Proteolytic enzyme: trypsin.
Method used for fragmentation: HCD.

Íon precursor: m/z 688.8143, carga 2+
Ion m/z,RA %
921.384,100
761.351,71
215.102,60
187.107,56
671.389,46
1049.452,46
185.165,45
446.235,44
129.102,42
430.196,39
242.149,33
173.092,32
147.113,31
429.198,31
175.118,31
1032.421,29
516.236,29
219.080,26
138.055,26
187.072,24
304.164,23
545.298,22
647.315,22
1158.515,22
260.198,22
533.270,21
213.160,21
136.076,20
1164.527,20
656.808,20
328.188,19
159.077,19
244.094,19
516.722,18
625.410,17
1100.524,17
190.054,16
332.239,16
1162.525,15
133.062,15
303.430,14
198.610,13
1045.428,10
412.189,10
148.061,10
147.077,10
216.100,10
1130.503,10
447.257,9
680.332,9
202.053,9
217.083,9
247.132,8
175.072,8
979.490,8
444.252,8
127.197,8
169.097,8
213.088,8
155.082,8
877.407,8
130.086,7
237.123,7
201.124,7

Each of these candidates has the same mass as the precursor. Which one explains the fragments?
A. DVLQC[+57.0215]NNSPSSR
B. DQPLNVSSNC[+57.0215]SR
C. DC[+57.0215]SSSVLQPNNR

Best fit: A

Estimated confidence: almost certain
Explained peaks: 175.118 y1, 187.107 a2, 215.102 b2, 328.188 b3, 446.235 y4, 516.236 y5-NH3, 533.270 y5, 647.315 y6, 761.351 y7, 921.384 y8, 1032.421 y9-NH3, 1049.452 y9, 1162.525 y10